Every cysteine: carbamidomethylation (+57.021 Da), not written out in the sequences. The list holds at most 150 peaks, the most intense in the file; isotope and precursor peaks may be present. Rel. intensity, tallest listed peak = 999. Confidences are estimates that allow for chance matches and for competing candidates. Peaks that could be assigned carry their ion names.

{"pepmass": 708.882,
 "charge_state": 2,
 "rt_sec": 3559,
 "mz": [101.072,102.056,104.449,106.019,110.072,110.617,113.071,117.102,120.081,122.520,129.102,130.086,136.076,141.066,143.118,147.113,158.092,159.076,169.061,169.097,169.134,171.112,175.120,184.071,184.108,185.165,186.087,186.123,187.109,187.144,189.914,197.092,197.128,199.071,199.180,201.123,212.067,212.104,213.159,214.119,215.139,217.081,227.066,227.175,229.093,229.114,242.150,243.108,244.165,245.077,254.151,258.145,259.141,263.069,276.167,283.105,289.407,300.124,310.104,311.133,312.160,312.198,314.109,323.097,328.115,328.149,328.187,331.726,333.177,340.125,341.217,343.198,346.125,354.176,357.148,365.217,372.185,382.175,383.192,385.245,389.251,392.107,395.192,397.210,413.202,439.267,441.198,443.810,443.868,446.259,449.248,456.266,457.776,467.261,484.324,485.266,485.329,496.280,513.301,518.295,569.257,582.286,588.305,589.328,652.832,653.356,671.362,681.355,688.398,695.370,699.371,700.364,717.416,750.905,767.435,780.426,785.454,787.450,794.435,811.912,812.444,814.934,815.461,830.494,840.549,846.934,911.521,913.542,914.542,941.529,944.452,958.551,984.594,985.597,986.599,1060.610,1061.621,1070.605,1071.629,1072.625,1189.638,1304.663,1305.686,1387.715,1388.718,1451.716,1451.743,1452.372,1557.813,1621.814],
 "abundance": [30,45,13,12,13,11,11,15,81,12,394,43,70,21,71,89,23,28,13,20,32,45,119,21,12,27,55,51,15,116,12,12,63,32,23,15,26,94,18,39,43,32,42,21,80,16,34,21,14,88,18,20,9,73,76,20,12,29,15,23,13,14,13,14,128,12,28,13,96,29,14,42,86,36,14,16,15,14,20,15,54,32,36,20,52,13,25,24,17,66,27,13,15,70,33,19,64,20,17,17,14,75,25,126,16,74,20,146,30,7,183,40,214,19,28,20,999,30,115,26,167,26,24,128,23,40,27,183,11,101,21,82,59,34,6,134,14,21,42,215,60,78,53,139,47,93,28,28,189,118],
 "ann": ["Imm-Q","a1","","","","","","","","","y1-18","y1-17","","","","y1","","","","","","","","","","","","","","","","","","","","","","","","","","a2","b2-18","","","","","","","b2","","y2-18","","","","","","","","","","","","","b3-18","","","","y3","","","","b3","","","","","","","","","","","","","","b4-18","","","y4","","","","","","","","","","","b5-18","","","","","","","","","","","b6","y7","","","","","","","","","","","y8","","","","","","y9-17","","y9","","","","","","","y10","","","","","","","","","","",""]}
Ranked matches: {"EDTIQLGTLIGEK": "almost certain"}
Theoretical neutral mass: 1415.7508 Da | Intensity explained: 22% | Precursor neutral mass: 1415.749 Da | Order not fixed by the main ion series: E1-D2, G7-L9, G11-E12
Likely interfering peptide: EGGKIDVLVNNAGIM[Oxidation]DEFKPVAEITR [z=4] - 175.12 (y1), 276.17 (y2), 372.19 (b4), 389.25 (y3), 518.30 (y4), 589.33 (y5), 688.40 (y6), 699.37 (b7), 785.45 (y7), 911.52 (b9), 913.54 (y8), 1060.61 (y9), 1451.72 (y12)

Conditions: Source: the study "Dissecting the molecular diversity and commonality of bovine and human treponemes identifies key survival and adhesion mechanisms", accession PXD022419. Experimental condition: material: cell pellet. Proteins were digested with trypsin. Tandem mass spectra were obtained on Q Exactive.